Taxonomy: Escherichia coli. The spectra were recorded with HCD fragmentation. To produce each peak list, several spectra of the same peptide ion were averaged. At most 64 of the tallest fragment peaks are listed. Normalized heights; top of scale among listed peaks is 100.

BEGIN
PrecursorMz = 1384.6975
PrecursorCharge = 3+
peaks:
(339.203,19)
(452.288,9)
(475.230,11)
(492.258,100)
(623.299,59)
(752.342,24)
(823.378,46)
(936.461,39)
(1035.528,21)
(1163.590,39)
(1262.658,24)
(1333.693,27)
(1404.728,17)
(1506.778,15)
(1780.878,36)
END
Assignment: LFPIQLAENQLLLDDSYNANVGSMTAAVQVLAEMPGYR (90%)
Modifications: none; Elemental formula: C184H291N47O58S2; Theoretical neutral mass: 4151.0708 Da; Explained intensity: 97%; Bonds covered: 11 of 37; Order not fixed by the main ion series: L1-V21, G22-T25, P35-R38
Peak identities: 492.258 is y4, 623.299 is y5, 823.378 is y7, 936.461 is y8, 1163.590 is y10, 1780.878 is y17, 1333.693 is y12, 752.342 is y6, 1262.658 is y11, 1035.528 is y9, 339.203 is int(PIQ), 1404.728 is y13, 475.230 is y4-NH3, 452.288 is int(PIQL)